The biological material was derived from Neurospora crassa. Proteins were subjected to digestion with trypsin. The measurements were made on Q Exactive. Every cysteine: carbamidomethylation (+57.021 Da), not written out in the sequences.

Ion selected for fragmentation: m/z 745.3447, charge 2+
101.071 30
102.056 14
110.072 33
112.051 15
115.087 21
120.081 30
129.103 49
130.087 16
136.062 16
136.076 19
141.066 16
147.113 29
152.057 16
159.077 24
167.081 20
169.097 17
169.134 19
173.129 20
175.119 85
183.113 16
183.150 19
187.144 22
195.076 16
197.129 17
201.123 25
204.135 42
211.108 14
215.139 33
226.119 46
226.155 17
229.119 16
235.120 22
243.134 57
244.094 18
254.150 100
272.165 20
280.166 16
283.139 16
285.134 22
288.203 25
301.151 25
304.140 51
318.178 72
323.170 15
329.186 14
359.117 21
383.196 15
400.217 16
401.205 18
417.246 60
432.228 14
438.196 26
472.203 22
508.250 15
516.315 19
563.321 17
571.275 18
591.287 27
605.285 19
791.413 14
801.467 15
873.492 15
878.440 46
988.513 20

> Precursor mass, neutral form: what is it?
Mass (neutral) 1488.675 Da, computed as (m/z − 1.00728) × 2.

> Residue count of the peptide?
Length: 13 residues.

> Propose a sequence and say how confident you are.
1. IPS[+79.9663]PHSFGPSLDR, high

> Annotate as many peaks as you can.
Imm-H 110.072, Imm-F 120.081, y1+ 175.119, a2+ 183.150, b3-H3PO4+ 280.166, y9++ 508.250, y11-H3PO4++ 591.287, y7+ 791.413, y8+ 878.440